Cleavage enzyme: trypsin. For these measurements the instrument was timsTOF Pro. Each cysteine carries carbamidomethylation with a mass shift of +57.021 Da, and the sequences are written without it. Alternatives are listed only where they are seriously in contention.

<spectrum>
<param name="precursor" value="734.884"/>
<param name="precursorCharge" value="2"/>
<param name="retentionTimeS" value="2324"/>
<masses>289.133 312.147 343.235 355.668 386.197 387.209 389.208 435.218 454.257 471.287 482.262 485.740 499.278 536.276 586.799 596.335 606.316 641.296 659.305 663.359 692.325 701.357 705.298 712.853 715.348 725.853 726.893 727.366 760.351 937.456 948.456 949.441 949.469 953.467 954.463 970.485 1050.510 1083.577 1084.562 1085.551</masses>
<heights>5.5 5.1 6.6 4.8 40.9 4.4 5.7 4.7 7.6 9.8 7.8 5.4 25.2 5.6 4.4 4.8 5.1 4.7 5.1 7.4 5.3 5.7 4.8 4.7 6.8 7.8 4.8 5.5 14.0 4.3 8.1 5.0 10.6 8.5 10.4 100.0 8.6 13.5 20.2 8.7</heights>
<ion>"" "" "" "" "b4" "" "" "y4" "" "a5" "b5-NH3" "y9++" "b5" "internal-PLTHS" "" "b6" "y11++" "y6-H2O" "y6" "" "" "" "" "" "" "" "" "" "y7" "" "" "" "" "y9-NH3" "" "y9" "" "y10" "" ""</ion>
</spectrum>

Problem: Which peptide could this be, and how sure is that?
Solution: {"SGIQLPLTHSSSNK": "almost certain"}

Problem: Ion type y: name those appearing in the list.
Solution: y4, y6, y7, y9, y10 and y11.